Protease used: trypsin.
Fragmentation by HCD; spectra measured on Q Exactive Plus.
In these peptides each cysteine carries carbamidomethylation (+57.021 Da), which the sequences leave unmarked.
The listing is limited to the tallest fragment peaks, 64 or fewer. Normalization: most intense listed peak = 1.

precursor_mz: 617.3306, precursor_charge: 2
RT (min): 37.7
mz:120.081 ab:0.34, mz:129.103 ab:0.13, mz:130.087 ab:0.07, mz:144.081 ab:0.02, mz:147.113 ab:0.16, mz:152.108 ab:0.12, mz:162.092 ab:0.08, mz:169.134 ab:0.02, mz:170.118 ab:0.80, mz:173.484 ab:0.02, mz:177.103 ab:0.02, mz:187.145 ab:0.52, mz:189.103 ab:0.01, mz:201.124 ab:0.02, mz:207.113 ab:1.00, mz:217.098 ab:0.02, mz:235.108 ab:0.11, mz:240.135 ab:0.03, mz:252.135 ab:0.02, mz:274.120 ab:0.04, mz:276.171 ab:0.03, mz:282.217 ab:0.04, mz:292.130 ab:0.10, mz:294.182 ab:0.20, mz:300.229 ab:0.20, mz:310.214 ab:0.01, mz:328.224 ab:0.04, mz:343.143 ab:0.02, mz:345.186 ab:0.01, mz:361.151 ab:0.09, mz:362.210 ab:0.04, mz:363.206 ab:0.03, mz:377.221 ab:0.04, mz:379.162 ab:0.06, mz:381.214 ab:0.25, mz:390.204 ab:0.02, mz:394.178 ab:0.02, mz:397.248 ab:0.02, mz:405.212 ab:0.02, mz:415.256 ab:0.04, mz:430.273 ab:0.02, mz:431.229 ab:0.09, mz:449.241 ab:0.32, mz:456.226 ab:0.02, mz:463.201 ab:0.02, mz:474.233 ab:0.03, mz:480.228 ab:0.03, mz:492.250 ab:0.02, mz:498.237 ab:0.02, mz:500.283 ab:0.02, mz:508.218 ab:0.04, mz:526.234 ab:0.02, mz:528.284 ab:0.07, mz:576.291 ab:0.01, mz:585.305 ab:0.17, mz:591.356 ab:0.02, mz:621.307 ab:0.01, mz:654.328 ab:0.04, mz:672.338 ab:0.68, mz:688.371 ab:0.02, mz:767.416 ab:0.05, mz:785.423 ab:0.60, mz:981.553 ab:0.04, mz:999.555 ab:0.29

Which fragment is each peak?
120.08 immonium F | 129.10 y1-18 | 130.09 y1-17 | 147.11 y1 | 201.12 internal LS | 207.11 a2 | 217.10 b2-18 | 235.11 b2 | 274.12 internal SGF-18 | 276.17 y2-18 | 292.13 internal SGF | 294.18 y2 | 300.23 internal K(hib)L-28 | 328.22 internal K(hib)L | 362.21 internal FK(hib) | 363.21 y3-18 | 379.16 internal SGFS | 381.21 y3 | 397.25 internal K(hib)LS-18 | 405.21 internal LSGF | 415.26 internal K(hib)LS | 431.23 b3-18 | 449.24 b3 | 500.28 y8^2 | 528.28 y4 | 585.31 y5 | 654.33 y6-18 | 672.34 y6 | 688.37 b6-18 | 767.42 y7-18 | 785.42 y7 | 981.55 y8-18 | 999.56 y8

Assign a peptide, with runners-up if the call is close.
{"SFK(hib)LSGFSFK": 0.90}